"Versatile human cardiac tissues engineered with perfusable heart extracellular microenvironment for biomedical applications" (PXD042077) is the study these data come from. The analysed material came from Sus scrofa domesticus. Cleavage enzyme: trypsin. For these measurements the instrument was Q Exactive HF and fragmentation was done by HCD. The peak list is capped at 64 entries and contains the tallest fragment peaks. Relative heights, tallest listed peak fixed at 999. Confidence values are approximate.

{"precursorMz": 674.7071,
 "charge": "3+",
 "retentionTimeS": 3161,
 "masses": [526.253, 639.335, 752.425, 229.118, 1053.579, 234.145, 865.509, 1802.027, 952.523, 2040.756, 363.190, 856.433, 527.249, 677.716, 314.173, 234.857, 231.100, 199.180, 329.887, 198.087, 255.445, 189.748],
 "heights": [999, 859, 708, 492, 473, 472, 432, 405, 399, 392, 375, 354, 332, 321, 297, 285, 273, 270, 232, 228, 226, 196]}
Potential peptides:
  LDTEGINLLTSLLLYESK	0.99
Share of listed intensity explained: 65% | Bond coverage: 10 of 17 | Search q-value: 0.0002 | Measured neutral mass: 2021.099 Da
Peak assignments:
229.118: b2
231.100: internal-TE
234.145: y2
363.190: y3
526.253: y4
639.335: y5
752.425: y6
856.433: b8
865.509: y7
952.523: y8
1053.579: y9